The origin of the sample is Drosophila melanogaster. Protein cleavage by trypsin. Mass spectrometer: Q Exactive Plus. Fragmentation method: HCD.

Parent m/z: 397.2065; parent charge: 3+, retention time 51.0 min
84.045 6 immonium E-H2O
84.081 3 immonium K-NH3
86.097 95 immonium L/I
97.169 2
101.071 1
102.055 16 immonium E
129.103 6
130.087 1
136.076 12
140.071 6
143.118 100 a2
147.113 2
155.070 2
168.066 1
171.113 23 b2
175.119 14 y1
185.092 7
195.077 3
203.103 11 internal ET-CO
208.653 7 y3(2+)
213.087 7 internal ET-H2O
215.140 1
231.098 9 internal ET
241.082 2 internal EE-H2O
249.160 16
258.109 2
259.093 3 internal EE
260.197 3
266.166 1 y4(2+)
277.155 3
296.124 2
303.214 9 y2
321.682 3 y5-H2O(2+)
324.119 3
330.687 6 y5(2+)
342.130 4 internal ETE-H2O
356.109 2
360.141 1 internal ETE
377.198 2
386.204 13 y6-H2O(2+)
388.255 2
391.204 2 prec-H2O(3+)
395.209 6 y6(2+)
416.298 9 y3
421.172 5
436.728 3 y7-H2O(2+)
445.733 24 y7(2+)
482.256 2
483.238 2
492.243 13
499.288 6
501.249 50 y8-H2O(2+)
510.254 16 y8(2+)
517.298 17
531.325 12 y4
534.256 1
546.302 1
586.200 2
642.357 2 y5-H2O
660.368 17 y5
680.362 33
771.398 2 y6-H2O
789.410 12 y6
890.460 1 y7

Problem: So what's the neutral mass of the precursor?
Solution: 1188.598 Da, i.e. (m/z − 1.00728) × 3.

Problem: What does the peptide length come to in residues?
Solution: 10 residues in total.

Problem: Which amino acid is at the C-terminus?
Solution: The residue is arginine (R).

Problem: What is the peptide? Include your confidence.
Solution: GLETEEDIKR
Probability: 99%